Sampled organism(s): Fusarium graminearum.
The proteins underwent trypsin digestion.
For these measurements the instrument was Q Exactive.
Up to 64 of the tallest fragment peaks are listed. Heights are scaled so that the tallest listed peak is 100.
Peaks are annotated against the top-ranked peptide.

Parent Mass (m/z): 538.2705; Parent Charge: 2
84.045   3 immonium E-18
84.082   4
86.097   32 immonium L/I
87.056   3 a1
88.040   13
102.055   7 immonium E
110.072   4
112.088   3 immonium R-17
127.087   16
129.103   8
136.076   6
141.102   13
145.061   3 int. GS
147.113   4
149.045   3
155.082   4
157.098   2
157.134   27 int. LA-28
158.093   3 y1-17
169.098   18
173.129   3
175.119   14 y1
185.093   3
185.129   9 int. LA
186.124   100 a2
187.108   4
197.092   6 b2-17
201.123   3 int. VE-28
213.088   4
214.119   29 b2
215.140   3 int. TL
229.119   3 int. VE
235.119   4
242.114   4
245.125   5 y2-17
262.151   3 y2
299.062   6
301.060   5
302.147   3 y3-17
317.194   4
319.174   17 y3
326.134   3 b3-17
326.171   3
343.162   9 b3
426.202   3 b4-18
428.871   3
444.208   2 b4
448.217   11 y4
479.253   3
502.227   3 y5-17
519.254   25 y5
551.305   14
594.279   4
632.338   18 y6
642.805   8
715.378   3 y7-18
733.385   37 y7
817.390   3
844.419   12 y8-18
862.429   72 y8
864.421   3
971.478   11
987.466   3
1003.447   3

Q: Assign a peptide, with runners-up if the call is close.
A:
  NVETLAEGSR, probability 0.99

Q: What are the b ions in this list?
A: b2, b3 and b4.